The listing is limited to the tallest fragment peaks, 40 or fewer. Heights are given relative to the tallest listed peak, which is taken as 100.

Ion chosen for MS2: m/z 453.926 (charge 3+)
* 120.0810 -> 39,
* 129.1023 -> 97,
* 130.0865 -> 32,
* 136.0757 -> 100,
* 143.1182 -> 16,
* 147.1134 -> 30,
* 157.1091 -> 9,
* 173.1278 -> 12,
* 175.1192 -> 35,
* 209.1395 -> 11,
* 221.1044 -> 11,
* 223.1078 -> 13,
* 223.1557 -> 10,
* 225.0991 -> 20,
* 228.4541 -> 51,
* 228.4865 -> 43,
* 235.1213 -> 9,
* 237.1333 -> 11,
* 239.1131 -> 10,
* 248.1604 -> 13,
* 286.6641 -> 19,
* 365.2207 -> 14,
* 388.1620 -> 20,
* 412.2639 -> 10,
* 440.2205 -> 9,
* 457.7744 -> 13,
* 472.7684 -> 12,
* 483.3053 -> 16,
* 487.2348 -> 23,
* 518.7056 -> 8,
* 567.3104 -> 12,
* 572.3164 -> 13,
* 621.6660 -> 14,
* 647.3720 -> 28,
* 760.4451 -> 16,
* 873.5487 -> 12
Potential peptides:
1. YSHVILGDKVTK (99%)
Formula: C62H102N16O18
Matched intensity: 47%
Bond coverage: 6 of 11
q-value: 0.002
Species: Homo sapiens
Stretches of unproven order: Y1-H3, G7-V10
Peak labels:
mz,ion
147.11,y1
248.16,y2
647.37,y6
760.45,y7
873.55,y8
388.16,b3
487.23,b4
129.10,y1-18
130.09,y1-17
223.11,a2
136.08,imm Y

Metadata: Taxon: Homo sapiens. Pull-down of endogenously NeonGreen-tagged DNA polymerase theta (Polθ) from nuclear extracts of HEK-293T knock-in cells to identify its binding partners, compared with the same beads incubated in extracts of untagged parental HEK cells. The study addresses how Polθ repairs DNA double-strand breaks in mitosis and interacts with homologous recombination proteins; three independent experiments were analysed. Recorded for this sample: strain: HEK-293T; material: nuclear extract; extract: mNeonGreen-Trap immunoprecipitation. The peptides result from digestion with trypsin. MS2 spectra: HCD, acquired on Orbitrap Exploris 480.